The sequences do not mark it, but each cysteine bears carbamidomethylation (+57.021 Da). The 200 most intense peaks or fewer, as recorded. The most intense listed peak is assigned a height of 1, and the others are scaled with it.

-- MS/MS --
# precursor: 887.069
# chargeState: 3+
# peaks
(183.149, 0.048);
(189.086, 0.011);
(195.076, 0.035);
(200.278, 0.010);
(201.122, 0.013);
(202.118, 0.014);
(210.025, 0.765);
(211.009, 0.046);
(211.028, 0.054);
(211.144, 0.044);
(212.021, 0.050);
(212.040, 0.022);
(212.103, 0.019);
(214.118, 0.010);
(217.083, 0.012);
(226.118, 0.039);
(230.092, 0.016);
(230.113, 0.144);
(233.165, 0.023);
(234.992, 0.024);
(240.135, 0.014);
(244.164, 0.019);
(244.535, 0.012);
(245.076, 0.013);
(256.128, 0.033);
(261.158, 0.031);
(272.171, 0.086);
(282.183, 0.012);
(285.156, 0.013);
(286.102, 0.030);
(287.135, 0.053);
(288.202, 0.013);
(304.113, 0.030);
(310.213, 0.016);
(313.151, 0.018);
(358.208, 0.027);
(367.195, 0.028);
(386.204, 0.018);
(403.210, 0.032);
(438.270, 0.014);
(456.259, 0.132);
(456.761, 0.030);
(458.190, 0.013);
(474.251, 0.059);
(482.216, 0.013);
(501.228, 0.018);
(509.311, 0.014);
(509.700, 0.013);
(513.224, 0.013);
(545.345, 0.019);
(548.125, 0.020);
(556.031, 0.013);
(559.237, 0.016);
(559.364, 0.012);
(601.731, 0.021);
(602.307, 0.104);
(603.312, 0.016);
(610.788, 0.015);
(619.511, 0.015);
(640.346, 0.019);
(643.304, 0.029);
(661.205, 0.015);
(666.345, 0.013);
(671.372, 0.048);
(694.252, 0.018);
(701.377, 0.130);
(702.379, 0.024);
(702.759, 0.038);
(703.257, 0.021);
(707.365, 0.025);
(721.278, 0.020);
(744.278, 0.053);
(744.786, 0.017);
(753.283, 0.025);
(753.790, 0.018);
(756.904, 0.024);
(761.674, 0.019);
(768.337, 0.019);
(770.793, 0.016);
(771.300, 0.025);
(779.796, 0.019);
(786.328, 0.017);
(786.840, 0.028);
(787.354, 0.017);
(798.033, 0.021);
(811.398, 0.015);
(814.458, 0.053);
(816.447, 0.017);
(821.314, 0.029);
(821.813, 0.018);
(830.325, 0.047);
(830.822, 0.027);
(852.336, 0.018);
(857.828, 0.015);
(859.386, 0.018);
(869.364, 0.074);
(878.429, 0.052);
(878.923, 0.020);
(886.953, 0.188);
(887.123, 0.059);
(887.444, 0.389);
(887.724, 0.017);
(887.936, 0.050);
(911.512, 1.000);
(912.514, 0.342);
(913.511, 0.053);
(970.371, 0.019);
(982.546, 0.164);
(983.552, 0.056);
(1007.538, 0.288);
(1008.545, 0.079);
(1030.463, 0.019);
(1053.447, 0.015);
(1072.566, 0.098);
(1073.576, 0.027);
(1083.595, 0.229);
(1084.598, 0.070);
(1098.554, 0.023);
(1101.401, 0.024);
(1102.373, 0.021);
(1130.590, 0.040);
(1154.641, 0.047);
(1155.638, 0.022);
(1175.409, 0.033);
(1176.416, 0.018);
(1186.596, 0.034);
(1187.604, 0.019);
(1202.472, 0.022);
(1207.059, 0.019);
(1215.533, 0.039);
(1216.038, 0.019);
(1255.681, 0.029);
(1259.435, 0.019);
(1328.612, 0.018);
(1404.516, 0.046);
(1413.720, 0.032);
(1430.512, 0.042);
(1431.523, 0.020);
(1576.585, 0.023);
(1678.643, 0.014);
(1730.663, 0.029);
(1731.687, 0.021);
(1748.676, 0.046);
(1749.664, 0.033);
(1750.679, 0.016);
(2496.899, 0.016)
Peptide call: TQGVDGDHCMTSDTATAPLVQAMPR [confident, 99%]
PTMs: only the fixed ones
Molecular formula: C107H175N33O40S3
Backbone bonds with an ion: 18 of 24
Protein match: E3 ubiquitin-protein ligase TRIM35 (Trim35, Q8C006)
Location: 410-434
Organism: Mus musculus
Observed mass: 2658.185 Da
Order not shown by the fragments: T1-Q2, G6-C9, S12-D13, P24-R25
Interpreted peaks:
  183.149 internal PL-CO
  189.086 internal TS
  202.118 a2
  211.144 internal PL
  212.103 b2-H2O
  217.083 internal DT
  230.113 b2
  272.171 y2
  282.183 internal APL
  285.156 internal QGV
  286.102 internal TSD-H2O
  287.135 b3
  304.113 internal TSD
  310.213 internal PLV
  358.208 a4
  386.204 b4
  403.210 y3
  438.270 internal PLVQ
  456.259 y8^2
  456.761 y8^2 iso1
  474.251 y4
  501.228 b5
  509.311 internal PLVQA
  601.731 b11^2
  602.307 y5
  603.312 y5 iso1
  640.346 internal PLVQAM
  694.252 b13-NH3^2
  701.377 y6
  702.379 y6 iso1
  702.759 b13^2
  703.257 b13^2 iso1
  744.278 b14-H2O^2
  744.786 b14-H2O^2 iso1
  753.283 b14^2
  753.790 b14^2 iso1
  779.796 b15-H2O^2
  814.458 y7
  830.325 b16-H2O^2
  830.822 b16-H2O^2 iso1
  911.512 y8
  912.514 y8 iso1
  913.511 y8 iso2
  970.371 b9
  982.546 y9
  983.552 y9 iso1
  1083.595 y10
  1084.598 y10 iso1
  1101.401 b10
  1154.641 y11
  1155.638 y11 iso1
  1215.533 y23^2
  1216.038 y23^2 iso1
  1255.681 y12
  1404.516 b13
  1576.585 b15
  1730.663 b17-H2O
  1731.687 b17-H2O iso1
  1748.676 b17
  1749.664 b17 iso1
  1750.679 b17 iso2

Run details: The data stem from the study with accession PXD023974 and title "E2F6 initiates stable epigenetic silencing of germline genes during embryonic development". The biological material was derived from Mus musculus. Sample details: strain: E14TG2a embryonic stem cells; material: nuclear extract; genotype: control (no tagged E2F6); treatment: anti-HA immunoprecipitation. Data were collected on Q Exactive Plus.